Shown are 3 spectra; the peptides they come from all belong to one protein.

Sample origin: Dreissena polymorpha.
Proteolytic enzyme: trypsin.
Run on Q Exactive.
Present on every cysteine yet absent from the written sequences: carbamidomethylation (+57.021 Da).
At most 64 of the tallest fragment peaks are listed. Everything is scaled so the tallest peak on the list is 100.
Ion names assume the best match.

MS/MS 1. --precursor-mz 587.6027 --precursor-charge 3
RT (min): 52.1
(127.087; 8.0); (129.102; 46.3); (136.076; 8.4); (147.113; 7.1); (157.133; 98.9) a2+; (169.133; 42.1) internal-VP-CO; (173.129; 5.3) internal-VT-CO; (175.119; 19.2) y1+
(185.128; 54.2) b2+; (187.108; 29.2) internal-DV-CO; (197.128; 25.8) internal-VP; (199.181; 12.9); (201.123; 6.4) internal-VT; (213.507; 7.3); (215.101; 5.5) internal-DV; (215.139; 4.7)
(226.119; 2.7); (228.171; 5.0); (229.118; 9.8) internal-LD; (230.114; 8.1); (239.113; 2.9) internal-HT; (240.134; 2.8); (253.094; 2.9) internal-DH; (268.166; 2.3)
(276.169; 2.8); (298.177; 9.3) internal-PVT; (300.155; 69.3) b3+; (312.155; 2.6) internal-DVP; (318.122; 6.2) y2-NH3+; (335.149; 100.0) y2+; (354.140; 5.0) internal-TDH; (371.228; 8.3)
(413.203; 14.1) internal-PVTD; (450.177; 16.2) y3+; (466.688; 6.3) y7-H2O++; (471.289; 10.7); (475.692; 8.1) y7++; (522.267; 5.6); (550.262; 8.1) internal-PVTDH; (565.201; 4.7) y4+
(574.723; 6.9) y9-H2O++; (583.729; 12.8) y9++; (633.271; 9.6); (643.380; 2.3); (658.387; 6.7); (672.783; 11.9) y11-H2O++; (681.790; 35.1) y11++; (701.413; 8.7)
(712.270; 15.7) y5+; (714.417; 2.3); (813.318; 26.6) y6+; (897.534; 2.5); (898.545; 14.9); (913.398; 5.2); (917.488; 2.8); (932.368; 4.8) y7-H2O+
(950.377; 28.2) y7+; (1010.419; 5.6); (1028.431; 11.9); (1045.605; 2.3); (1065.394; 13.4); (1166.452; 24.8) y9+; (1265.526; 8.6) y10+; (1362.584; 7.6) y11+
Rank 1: ALDVPVTDHTFDDCR (almost certain)

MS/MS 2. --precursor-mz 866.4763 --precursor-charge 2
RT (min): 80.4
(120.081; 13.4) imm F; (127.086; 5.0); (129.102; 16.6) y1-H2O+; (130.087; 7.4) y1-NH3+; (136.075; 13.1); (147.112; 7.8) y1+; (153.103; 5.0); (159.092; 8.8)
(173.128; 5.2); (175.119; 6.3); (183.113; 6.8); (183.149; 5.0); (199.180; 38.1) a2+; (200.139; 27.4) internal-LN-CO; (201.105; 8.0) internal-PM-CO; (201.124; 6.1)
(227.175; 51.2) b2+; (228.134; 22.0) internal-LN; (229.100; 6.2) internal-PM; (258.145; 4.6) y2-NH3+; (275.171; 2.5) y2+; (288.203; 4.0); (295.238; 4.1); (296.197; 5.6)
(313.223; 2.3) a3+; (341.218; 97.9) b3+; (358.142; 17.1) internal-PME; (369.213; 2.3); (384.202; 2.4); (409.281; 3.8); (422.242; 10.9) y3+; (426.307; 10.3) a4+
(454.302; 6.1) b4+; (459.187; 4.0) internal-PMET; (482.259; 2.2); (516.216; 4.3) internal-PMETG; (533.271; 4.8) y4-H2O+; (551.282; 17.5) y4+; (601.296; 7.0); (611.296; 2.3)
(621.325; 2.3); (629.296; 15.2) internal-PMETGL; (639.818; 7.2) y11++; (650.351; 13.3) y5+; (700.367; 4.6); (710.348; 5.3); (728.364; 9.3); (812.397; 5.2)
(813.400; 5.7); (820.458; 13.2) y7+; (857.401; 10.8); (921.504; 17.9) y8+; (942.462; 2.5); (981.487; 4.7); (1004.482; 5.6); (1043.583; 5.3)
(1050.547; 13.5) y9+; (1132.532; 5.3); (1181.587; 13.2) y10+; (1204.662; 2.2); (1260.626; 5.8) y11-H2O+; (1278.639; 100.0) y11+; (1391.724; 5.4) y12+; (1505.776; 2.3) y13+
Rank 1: LLNLPMETGLVEFQK (highly likely)

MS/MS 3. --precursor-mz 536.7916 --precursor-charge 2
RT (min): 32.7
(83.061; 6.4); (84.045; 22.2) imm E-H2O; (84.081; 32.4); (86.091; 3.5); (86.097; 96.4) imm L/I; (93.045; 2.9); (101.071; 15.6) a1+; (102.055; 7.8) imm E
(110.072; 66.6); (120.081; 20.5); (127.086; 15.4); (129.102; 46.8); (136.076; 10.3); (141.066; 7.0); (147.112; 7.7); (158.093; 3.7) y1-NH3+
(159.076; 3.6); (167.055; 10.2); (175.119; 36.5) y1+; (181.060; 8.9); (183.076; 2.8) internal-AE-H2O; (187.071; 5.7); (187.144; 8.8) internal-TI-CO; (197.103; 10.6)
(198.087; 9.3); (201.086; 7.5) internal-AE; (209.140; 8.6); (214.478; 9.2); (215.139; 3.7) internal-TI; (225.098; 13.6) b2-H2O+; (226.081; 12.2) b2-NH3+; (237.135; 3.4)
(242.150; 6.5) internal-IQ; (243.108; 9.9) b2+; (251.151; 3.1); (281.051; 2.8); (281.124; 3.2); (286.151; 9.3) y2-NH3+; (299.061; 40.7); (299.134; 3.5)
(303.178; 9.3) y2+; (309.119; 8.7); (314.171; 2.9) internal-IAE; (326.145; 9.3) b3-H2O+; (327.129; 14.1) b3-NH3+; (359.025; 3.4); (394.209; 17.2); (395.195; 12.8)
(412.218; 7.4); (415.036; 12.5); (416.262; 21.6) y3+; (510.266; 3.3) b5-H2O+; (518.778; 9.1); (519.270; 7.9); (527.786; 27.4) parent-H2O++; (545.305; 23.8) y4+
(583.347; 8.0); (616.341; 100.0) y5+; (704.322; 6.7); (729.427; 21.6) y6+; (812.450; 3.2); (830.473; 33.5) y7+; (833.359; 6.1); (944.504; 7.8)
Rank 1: QNTIAEIQR (almost certain)

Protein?
EF-hand domain-containing protein (DPMN_179722, A0A9D4IML2).

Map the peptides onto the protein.
QNTIAEIQR (174-182), ALDVPVTDHTFDDCR (291-305), LLNLPMETGLVEFQK (312-326).

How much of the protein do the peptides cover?
39 of 519 amino acid residues (8%).